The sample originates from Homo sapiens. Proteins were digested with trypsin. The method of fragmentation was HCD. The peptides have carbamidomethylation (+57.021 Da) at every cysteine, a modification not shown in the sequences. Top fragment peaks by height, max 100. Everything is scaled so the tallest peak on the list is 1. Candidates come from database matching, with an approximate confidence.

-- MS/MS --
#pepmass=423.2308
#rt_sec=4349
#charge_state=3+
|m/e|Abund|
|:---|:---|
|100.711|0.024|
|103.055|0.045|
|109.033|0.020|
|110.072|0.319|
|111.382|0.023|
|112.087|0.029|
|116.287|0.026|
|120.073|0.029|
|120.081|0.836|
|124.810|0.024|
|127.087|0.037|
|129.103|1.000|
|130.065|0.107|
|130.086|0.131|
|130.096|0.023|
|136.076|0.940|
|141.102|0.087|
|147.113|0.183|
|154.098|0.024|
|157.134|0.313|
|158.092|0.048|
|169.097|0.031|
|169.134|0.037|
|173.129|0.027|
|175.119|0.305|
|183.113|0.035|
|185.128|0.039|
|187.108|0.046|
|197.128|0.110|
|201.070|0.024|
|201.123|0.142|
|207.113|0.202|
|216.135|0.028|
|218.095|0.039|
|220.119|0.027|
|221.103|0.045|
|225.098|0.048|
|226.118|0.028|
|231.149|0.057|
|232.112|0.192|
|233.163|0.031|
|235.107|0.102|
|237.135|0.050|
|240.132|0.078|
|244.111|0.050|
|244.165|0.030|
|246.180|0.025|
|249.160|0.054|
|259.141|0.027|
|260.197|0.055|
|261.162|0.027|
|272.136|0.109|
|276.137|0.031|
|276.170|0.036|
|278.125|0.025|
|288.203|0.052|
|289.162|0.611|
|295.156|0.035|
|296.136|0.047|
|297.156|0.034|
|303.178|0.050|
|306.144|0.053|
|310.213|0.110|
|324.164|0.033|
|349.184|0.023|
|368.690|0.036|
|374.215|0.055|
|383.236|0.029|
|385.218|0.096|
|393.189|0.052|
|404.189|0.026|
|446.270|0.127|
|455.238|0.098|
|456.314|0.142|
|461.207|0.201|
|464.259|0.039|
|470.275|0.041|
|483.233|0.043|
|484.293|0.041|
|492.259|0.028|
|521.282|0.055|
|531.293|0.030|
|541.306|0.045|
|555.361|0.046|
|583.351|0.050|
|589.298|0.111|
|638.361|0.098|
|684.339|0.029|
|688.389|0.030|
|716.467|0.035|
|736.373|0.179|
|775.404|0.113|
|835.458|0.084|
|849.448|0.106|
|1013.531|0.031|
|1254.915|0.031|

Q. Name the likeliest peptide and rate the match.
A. IAAYLFKGN[+0.9840]NR
Match probability: 99%
Alternatives: none in contention

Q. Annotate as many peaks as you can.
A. 136.076 = imm Y, 120.081 = imm F, 289.162 = y(2), 157.134 = a(2), 175.119 = y(1), 207.113 = AY-CO internal, 461.207 = y(4), 736.373 = y(6), 272.136 = y(2)-NH3, 235.107 = AY internal, 306.144 = AAY internal, 158.092 = y(1)-NH3, 185.128 = b(2), 276.170 = FK internal, 368.690 = y(6)²⁺, 295.156 = y(5)²⁺, 233.163 = LF-CO internal, 112.087 = imm R-NH3, 261.162 = LF internal, 404.189 = y(3)